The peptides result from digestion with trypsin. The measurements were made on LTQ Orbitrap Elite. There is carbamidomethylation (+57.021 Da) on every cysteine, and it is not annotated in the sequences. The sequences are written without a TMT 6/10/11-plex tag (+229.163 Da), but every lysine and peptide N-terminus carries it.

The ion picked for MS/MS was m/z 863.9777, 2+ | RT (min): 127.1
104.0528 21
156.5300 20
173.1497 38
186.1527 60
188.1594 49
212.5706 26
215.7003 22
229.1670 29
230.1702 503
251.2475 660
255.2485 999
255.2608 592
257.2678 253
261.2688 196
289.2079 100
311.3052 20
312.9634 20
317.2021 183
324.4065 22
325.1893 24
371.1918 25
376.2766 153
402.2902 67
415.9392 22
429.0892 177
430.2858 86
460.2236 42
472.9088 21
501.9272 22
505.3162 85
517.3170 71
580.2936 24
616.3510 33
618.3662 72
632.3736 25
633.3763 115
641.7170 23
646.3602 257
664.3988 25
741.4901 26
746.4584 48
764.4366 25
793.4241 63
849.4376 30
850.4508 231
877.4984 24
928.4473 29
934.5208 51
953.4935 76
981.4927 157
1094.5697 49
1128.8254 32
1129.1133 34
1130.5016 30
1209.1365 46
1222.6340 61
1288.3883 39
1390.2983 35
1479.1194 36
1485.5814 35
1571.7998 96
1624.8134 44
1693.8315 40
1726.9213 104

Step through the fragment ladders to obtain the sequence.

Precursor neutral mass is 1725.941 Da (m/z 863.9777, charge state 2+).

y ladder (C-terminus first), start = water + proton (19.018):
y1 376.2766: +357.2588 = K(+229.16)
y2 505.3162: +129.0396 = E
y3 633.3763: +128.0601 = Q
y4 746.4584: +113.0821 = L/I
y5 877.4984: +131.0400 = M
y6 934.5208: +57.0224 = G
Last y ion to whole peptide (MH+): 792.43 = a gap of unknown composition

Start at 1.007 (a proton) and follow the b series from the N-terminus:
b1 317.2021: +316.1948 = S with the terminal +229.16
b2 430.2858: +113.0837 = L/I
b3 517.3170: +87.0312 = S
b4 646.3602: +129.0432 = E
b5 793.4241: +147.0639 = F
b6 850.4508: +57.0267 = G
b7 981.4927: +131.0419 = M
b8 1094.5697: +113.0770 = L/I
b9 1222.6340: +128.0643 = Q
From the last b ion to the whole peptide (MH+, less water): 486.30 = a gap that could be E + K(+229.16)

Calculated mass 1725.938 Da; matched peptide SLSEFGMIQEK. These steps cannot tell L from I.

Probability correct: 0.99
Interpreted peaks: 376.28 y1 | 505.32 y2 | 633.38 y3 | 746.46 y4 | 877.50 y5 | 934.52 y6 | 317.20 b1 | 430.29 b2 | 517.32 b3 | 646.36 b4 | 793.42 b5 | 850.45 b6 | 981.49 b7 | 1094.57 b8 | 1222.63 b9 | 616.35 y3-NH3 | 289.21 a1 | 402.29 a2 | 618.37 a4 | 953.49 a7 | 371.19 int IQE | 104.05 immonium M | 230.17 whole tag